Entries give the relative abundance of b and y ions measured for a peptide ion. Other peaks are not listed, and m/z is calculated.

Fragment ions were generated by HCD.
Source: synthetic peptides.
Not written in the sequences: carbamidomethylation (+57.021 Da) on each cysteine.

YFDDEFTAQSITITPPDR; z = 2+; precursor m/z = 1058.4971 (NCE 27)
175.119=5% "y1",311.139=4% "b2",387.199=5% "y3",426.166=6% "b3",484.251=100% "y4",541.193=6% "b4"
585.299=58% "y5",670.235=7% "b5",698.383=6% "y6",799.431=34% "y7",817.304=6% "b6",912.515=8% "y8"
999.547=24% "y9",1127.605=31% "y10",1198.643=26% "y11",1299.690=24% "y12",1446.759=16% "y13",1805.855=5% "y16"

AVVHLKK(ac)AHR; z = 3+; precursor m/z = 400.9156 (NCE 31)
156.593=2% "y2++",171.113=28% "b2",175.119=26% "y1",277.164=4% "y4++",312.178=12% "y2",341.211=9% "y5++"
383.215=23% "y3",397.753=24% "y6++",407.240=4% "b4",466.283=100% "y7++",515.817=58% "y8++",520.324=1% "b5"
553.320=37% "y4",565.351=13% "y9++",648.419=3% "b6",681.415=62% "y5",794.500=73% "y6",931.558=5% "y7"

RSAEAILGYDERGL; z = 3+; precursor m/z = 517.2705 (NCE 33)
189.123=1% "y2",258.132=2% "b5++",314.674=2% "b6++",315.178=2% "b3",345.224=6% "y3",371.216=1% "b7++"
376.682=5% "y6++",444.220=14% "b4",461.735=3% "y8++",474.267=39% "y4",515.257=78% "b5",518.277=3% "y9++"
589.294=35% "y5",628.341=100% "b6",741.425=8% "b7",752.357=18% "y6",798.447=11% "b8",809.379=77% "y7"
922.463=17% "y8"

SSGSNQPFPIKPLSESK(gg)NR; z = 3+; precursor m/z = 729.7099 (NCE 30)
175.071=10% "b2",175.119=3% "y1",232.093=4% "b3",289.162=2% "y2",319.125=5% "b4",433.168=9% "b5"
522.775=17% "y8++",531.300=2% "y3",561.226=15% "b6",586.823=31% "y9++",618.332=11% "y4",658.279=1% "b7"
691.891=70% "y11++",747.374=8% "y5",765.425=16% "y12++",805.348=2% "b8",813.952=100% "y13++",834.406=21% "y6"
877.981=3% "y14++",935.003=12% "y15++",947.490=7% "y7",978.518=8% "y16++",1007.029=24% "y17++",1015.484=3% "b10"
1044.543=83% "y8",1050.545=2% "y18++",1172.638=10% "y9",1285.722=1% "y10",1382.775=8% "y11"

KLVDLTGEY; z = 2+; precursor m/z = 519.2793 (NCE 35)
182.081=100% "y1",242.186=2% "b2",311.124=2% "y2",341.255=11% "b3",368.145=2% "y3",456.282=8% "b4"
469.193=2% "y4",569.366=9% "b5",670.413=8% "b6",727.435=13% "b7",856.477=20% "b8"

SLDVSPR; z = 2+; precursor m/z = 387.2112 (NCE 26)
175.119=4% "y1",201.123=17% "b2",272.172=4% "y2",316.150=8% "b3",359.204=14% "y3",458.272=28% "y4"
573.299=100% "y5",686.383=1% "y6"

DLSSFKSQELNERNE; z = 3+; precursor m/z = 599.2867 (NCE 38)
148.060=17% "y1",229.118=64% "b2",262.103=5% "y2",316.150=10% "b3",403.182=2% "b4",418.204=33% "y3"
547.247=32% "y4",550.251=4% "b5",623.805=27% "y10++",661.290=100% "y5",697.339=10% "y11++",740.855=4% "y12++"
765.378=4% "b7",774.374=49% "y6",784.371=18% "y13++",893.436=3% "b8",903.417=37% "y7",1022.479=7% "b9"
1031.475=29% "y8",1118.507=96% "y9",1246.602=17% "y10"

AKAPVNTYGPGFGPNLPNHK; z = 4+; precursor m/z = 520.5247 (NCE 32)
147.113=10% "y1",200.139=17% "b2",248.137=9% "y4++",271.176=7% "b3",284.172=17% "y2",291.174=2% "b6++"
304.679=2% "y5++",341.698=9% "b7++",368.229=6% "b4",393.209=28% "y11+++",398.215=8% "y3",410.227=19% "y7++"
412.216=9% "y12+++",423.229=1% "b8++",438.738=25% "y8++",451.740=2% "b9++",467.298=18% "b5",495.267=100% "y4"
512.272=17% "y9++",540.783=18% "y10++",581.341=16% "b6",589.309=77% "y11++",608.352=16% "y5",617.820=75% "y12++"
682.388=37% "b7",699.352=14% "y13++",722.394=12% "y6",749.875=3% "y14++",819.447=35% "y7",841.438=3% "b17++"
845.452=3% "b8",856.431=1% "y16++",876.469=58% "y8",902.473=5% "b9",1023.537=9% "y9",1080.558=14% "y10"
1177.611=2% "y11",1234.633=2% "y12"

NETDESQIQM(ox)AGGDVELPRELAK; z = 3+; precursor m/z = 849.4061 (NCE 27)
147.113=5% "y1",218.150=3% "y2",244.093=57% "b2",345.140=16% "b3",357.219=5% "y6++",460.167=8% "b4"
478.282=5% "y8++",527.816=5% "y9++",589.210=11% "b5",613.841=5% "y11++",642.351=24% "y12++",676.242=5% "b6"
677.870=19% "y13++",713.430=14% "y6",751.388=24% "y14++",804.301=5% "b7",815.417=54% "y15++",826.515=5% "y7"
871.959=41% "y16++",917.385=5% "b8",935.988=24% "y17++",955.557=5% "y8",979.504=57% "y18++",1044.026=30% "y19++"
1054.625=5% "y9",1101.539=54% "y20++",1152.063=100% "y21++",1226.674=3% "y11",1283.695=5% "y12",1354.733=3% "y13"

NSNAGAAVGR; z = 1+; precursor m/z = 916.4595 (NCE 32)
175.119=100% "y1",202.082=19% "b2",232.140=23% "y2",316.125=12% "b3",331.209=18% "y3",387.162=17% "b4"
402.246=24% "y4",515.221=37% "b6",530.305=24% "y6",586.258=43% "b7",601.342=16% "y7",685.326=17% "b8"
715.385=16% "y8"

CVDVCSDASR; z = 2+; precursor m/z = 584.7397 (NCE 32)
175.119=4% "y1",260.106=22% "b2",262.151=2% "y2",333.188=14% "y3",375.133=34% "b3",448.215=4% "y4"
474.202=4% "b4",535.247=15% "y5",695.278=48% "y6",794.346=26% "y7",909.373=100% "y8",1008.441=6% "y9"

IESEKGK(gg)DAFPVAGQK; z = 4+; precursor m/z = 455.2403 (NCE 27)
147.113=7% "y1",202.119=2% "y4++",243.134=35% "b2",275.171=3% "y2",300.179=42% "y6++",330.166=2% "b3"
332.193=16% "y3",373.713=1% "y7++",403.230=100% "y4",407.203=3% "b10+++",439.554=6% "b11+++",459.209=1% "b4"
502.298=27% "y5",536.767=3% "b9++",587.304=4% "b5",599.351=55% "y6",610.301=26% "b10++",616.325=3% "y11++"
644.325=1% "b6",658.828=2% "b11++",680.373=1% "y12++",708.362=1% "b12++",746.420=2% "y7",1072.527=1% "b9"

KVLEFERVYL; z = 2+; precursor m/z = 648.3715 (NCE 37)
132.102=1% "y1",228.171=7% "b2",295.165=4% "y2",341.255=3% "b3",451.758=3% "b7++",550.335=14% "y4"
679.377=8% "y5",746.408=5% "b6",826.446=38% "y6",902.509=2% "b7",955.488=53% "y7",1068.572=100% "y8"
1167.641=35% "y9"

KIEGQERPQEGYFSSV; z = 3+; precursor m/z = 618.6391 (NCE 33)
118.086=64% "y1",205.118=88% "y2",242.186=8% "b2",292.150=8% "y3",371.229=7% "b3",421.230=3% "b7++"
533.786=8% "b9++",598.307=13% "b10++",626.818=56% "b11++",685.352=5% "b6",708.349=100% "b12++",781.884=34% "b13++"
825.400=22% "b14++",841.453=5% "b7",868.916=5% "b15++",1195.607=1% "b10",1252.628=2% "b11",1415.691=2% "b12"